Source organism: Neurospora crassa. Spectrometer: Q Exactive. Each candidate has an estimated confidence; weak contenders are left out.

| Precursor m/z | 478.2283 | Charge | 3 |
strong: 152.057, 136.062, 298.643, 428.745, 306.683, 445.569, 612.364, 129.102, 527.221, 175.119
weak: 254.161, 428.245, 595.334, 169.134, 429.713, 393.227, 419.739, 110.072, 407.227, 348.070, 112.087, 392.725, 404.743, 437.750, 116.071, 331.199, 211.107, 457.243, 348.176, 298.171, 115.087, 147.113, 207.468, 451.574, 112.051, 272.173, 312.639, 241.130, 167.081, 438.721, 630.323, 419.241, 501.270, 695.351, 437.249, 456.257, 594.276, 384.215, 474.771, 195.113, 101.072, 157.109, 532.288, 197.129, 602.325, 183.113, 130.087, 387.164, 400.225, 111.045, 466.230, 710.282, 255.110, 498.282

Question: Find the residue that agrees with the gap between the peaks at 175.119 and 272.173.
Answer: The two peaks differ by 97.054; this matches proline (P), residue mass 97.053.

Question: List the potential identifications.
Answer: DRDAS(ph)PVPSRPR - 99%

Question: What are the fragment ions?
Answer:
imm R-NH3: 112.087
y1-H2O: 157.109
y1: 175.119
y2-H2O: 254.161
b2-NH3: 255.110
y2: 272.173
y5-NH3 2+: 298.171
y5 2+: 306.683
b6-H3PO4 2+: 312.639
b3: 387.164
y7 2+: 404.743
parent-H3PO4 3+: 445.569
y9-H3PO4 2+: 474.771
y4-NH3: 498.282
b5-H3PO4: 527.221
y5-NH3: 595.334
y5: 612.364

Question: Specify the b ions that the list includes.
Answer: b3.

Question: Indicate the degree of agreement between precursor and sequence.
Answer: Referenced to the computed m/z of 478.2279, the error is +0.8 ppm.

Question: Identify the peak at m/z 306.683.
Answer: mz=306.683; ion=y5 2+; description=the last 5 residues (PSRPR), charge 2+

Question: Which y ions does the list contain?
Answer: y1, y2, y5 and y7.